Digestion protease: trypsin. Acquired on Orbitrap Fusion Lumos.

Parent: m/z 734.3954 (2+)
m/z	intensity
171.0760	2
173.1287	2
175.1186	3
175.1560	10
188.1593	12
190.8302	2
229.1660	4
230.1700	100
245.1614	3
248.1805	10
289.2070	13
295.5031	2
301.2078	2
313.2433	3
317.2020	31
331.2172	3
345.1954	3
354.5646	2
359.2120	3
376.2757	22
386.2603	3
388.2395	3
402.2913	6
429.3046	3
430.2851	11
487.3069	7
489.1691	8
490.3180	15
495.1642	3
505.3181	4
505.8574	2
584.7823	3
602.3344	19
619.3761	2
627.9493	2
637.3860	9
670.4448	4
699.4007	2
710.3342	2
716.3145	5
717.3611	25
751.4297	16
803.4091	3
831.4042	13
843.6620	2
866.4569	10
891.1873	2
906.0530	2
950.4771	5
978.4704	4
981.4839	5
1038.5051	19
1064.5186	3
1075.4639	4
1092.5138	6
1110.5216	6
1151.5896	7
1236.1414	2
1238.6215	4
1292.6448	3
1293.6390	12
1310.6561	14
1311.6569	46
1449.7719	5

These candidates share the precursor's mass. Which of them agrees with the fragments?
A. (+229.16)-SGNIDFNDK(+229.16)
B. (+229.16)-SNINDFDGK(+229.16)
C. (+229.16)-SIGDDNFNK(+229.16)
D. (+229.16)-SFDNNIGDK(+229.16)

C, namely (+229.16)-SIGDDNFNK(+229.16). Series b and y, matched ions: 4 for A, 4 for B, 16 for C and 4 for D.

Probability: 0.99
Peaks accounted for: 230.1700 (tag ion); 317.2020 (b1); 717.3611 (b5); 376.2757 (y1); 602.3344 (b4); 1038.5051 (y7); 751.4297 (y4); 490.3180 (y2); 831.4042 (b6); 289.2070 (a1); 430.2851 (b2); 866.4569 (y5); 637.3860 (y3); 1151.5896 (y8); 487.3069 (b3); 1092.5138 (b8); 402.2913 (a2); 981.4839 (y6); 950.4771 (a7); 978.4704 (b7); 803.4091 (a6); 1064.5186 (a8); 619.3761 (y3-H2O)